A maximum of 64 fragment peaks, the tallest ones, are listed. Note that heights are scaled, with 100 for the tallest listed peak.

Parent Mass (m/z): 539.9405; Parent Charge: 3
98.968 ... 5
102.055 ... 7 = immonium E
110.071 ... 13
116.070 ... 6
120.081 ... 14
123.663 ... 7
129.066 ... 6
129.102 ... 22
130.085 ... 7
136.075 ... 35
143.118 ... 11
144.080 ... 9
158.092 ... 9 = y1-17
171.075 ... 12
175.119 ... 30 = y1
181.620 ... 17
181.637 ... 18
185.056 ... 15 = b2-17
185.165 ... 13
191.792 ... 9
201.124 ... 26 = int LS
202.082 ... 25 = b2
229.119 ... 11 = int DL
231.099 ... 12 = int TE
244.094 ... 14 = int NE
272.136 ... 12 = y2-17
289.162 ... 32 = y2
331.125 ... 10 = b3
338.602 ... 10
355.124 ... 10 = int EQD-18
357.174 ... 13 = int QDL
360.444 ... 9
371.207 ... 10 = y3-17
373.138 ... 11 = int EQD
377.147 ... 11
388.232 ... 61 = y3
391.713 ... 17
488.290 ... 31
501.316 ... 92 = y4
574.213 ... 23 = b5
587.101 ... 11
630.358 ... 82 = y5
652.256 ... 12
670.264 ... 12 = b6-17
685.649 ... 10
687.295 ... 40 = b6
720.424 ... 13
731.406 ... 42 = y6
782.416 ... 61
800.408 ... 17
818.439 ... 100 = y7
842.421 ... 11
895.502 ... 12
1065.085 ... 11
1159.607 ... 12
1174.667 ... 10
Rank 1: SNEQDLLSTEIVNR
Confidence in the match: secure, 99%
PTMs: none | Error: -0.6 ppm | Share of listed intensity explained: 60% | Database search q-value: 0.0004 | Neutral mass: 1616.800 Da

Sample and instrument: Sample species: Arabidopsis thaliana. Sample conditions: genotype: DCS3 overexpression (HA tag); treatment: immunoprecipitation bait DCS3 (HA tag). Cleavage enzyme: trypsin. Instrument: Orbitrap Fusion, HCD.